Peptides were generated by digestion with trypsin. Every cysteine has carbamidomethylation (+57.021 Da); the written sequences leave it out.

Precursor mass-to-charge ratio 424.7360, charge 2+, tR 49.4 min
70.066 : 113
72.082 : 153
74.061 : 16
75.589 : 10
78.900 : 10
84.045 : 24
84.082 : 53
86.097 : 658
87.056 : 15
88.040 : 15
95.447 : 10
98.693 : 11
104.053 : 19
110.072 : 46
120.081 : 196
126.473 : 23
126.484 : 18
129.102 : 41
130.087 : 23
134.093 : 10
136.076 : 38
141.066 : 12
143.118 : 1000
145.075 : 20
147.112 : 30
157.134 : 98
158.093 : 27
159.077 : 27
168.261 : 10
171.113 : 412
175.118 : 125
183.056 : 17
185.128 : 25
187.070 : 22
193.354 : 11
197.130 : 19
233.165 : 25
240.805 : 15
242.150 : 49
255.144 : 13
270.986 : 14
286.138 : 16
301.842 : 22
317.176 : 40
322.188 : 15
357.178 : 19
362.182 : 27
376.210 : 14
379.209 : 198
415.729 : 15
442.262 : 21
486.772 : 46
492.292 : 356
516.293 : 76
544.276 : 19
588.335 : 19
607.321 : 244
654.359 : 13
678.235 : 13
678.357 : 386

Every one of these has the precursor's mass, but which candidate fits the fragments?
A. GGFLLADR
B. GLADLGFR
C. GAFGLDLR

GLADLGFR, choice B.

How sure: 99%
Identified fragments: a2 (143.118); imm L/I (86.097); b2 (171.113); y6 (678.357); y4 (492.292); y5 (607.321); y3 (379.209); imm F (120.081); y1 (175.118); int LA-CO (157.134); b3 (242.150); y1-NH3 (158.093); int AD-CO (159.077); y3-NH3 (362.182); int LA (185.128); int AD (187.070); b4 (357.178); int DLG (286.138); prec-H2O²⁺ (415.729); imm D (88.040); y2 (322.188)